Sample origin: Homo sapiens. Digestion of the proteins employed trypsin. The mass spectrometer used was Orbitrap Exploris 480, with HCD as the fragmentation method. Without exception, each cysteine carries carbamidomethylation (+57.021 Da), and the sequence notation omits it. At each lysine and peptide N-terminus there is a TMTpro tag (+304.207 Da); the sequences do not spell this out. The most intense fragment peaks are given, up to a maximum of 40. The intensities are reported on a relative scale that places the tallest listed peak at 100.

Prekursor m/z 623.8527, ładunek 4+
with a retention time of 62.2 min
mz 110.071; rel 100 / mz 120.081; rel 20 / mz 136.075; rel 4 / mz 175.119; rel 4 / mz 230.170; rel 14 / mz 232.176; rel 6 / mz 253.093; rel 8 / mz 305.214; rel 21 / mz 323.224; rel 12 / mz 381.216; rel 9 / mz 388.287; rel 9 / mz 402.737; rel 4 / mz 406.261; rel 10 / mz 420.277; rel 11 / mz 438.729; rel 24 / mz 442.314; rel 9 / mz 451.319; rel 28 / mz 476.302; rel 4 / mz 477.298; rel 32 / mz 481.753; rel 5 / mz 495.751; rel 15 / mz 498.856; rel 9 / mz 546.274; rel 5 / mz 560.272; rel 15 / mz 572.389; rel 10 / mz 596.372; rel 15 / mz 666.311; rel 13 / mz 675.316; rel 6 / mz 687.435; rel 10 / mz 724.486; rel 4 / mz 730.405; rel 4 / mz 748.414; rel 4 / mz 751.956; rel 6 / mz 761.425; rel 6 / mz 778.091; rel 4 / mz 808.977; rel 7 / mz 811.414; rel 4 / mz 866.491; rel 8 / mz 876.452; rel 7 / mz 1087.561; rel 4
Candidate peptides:
* TAFHDNEETFLKK: 0.99
Modified residues: only the fixed ones; Calculated monoisotopic mass: 2491.3893 Da; Bond coverage: 10 of 12; Protein's organism: Homo sapiens; Measured neutral mass: 2491.382 Da; Residues whose order the peaks leave open: F3-H4, E8-T9
Annotation: imm(H) at 110.07, imm(F) at 120.08, int(HD) at 253.09, whole tag at 305.21, b4(2+) at 381.22, b1 at 406.26, b5(2+) at 438.73, y2(2+) at 442.31, y1 at 451.32, b2 at 477.30, b6(2+) at 495.75, y3(2+) at 498.86, b7(2+) at 560.27, y4(2+) at 572.39, a3 at 596.37, b9-H2O(2+) at 666.31, b9(2+) at 675.32, y6(2+) at 687.44, y7(2+) at 751.96, b4 at 761.43, y8(2+) at 808.98, y9(2+) at 866.49, b5 at 876.45